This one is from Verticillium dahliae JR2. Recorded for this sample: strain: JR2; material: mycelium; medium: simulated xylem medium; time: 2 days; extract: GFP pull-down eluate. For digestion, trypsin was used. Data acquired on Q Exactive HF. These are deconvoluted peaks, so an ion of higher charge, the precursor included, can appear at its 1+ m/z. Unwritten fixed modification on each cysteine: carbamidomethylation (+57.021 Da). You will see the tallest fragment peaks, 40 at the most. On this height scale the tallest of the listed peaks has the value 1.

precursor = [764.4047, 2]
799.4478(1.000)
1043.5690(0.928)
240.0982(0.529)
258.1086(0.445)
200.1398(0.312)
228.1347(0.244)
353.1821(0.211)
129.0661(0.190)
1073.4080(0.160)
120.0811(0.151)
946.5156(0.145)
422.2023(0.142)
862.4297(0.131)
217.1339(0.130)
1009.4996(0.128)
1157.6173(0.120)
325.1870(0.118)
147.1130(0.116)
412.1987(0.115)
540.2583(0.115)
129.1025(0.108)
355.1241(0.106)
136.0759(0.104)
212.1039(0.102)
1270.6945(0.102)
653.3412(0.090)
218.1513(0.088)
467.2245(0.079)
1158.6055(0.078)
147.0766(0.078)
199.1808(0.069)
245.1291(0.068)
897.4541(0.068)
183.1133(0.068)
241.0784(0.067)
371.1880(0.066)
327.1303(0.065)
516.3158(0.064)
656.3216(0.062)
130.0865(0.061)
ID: EQLNPFPWQQLK
Conf.: confident, 99%
Calculated monoisotopic mass: 1526.7882 Da; Precursor error: +4.4 ppm; Intensity explained: 77%; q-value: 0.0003; Observed mass: 1526.795 Da; Residues whose order the peaks leave open: E1-Q2, P7-W8, Q9-L11
Identified fragments:
799.4478(1.000) (y6)
1043.5690(0.928) (y8)
240.0982(0.529) (b2-18)
258.1086(0.445) (b2)
200.1398(0.312) (internal LN-28)
228.1347(0.244) (internal LN)
353.1821(0.211) (b3-18)
129.0661(0.190) (?)
1073.4080(0.160) (?)
120.0811(0.151) (imm F)
946.5156(0.145) (y7)
422.2023(0.142) (?)
862.4297(0.131) (?)
217.1339(0.130) (internal PF-28)
1009.4996(0.128) (?)
1157.6173(0.120) (y9)
325.1870(0.118) (internal LNP)
147.1130(0.116) (y1)
412.1987(0.115) (internal PWQ)
540.2583(0.115) (internal PWQQ)
129.1025(0.108) (y1-18)
355.1241(0.106) (?)
136.0759(0.104) (?)
212.1039(0.102) (internal NP)
1270.6945(0.102) (y10)
653.3412(0.090) (internal PWQQL)
218.1513(0.088) (?)
467.2245(0.079) (b4-18)
1158.6055(0.078) (?)
147.0766(0.078) (?)
199.1808(0.069) (?)
245.1291(0.068) (internal PF)
897.4541(0.068) (?)
183.1133(0.068) (?)
241.0784(0.067) (?)
371.1880(0.066) (?)
327.1303(0.065) (?)
516.3158(0.064) (y4)
656.3216(0.062) (internal PFPWQ)
130.0865(0.061) (y1-17)